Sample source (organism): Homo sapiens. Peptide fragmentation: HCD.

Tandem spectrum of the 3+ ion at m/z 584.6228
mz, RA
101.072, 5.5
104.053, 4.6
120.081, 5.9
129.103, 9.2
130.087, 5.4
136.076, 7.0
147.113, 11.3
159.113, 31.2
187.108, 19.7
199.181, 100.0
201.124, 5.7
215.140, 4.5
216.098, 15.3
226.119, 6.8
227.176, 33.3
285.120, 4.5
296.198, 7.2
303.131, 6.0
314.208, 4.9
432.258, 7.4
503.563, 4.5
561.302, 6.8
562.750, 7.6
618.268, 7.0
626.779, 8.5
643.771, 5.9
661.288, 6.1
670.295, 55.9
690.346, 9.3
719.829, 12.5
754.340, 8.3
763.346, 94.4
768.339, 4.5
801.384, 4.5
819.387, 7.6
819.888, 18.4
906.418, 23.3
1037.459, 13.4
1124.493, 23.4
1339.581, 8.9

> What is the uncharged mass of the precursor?
From (m/z − 1.00728) × 3 we get 1750.847 Da.

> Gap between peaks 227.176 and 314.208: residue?
It works out to 87.032, which fits serine (S) (residue mass 87.032).

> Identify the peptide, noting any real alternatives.
LLSVSQSMSEEEREK
Confidence: 99%

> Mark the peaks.
101.072 immonium Q, 104.053 immonium M, 129.103 y1-H2O, 130.087 y1-NH3, 147.113 y1, 159.113 internal SV-CO, 187.108 internal SV, 199.181 a2, 201.124 internal LS, 216.098 internal SQ, 227.176 b2, 285.120 internal SQS-H2O, 296.198 b3-H2O, 303.131 internal SQS, 314.208 b3, 432.258 y3, 561.302 y4, 562.750 y9++, 618.268 y10-NH3++, 626.779 y10++, 661.288 y11-H2O++, 670.295 y11++, 690.346 y5, 719.829 y12++, 754.340 y13-H2O++, 763.346 y13++, 801.384 y6-H2O, 819.387 y6, 819.888 y14++, 906.418 y7, 1037.459 y8, 1124.493 y9, 1339.581 y11